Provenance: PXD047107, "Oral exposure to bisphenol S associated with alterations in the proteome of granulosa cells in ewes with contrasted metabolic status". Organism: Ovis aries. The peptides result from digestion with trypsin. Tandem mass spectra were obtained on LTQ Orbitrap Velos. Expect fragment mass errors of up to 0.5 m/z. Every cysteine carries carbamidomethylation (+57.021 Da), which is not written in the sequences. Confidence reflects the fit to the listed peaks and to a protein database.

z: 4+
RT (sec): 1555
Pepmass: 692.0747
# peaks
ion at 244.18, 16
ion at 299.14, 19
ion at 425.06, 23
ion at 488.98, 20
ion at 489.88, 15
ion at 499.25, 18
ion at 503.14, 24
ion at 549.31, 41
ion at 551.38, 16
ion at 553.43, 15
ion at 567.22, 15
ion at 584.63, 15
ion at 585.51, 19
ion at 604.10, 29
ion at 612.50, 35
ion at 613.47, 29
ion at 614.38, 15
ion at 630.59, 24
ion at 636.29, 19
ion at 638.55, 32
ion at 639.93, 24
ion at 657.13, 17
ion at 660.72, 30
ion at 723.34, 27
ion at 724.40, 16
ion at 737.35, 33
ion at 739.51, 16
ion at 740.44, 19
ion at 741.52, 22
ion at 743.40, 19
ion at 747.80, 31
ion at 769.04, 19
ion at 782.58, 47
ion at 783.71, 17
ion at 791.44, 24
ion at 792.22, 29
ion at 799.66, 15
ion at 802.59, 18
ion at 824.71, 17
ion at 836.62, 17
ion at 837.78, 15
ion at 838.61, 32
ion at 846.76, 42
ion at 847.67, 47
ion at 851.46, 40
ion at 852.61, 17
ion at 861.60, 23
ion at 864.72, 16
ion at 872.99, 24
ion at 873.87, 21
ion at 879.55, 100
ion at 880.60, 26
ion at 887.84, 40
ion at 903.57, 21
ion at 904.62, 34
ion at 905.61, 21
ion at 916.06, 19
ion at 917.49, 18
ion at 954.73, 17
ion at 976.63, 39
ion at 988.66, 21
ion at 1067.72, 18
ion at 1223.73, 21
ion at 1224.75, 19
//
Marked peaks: none made
Ranked matches: unknown
Neutral mass: 2764.270 Da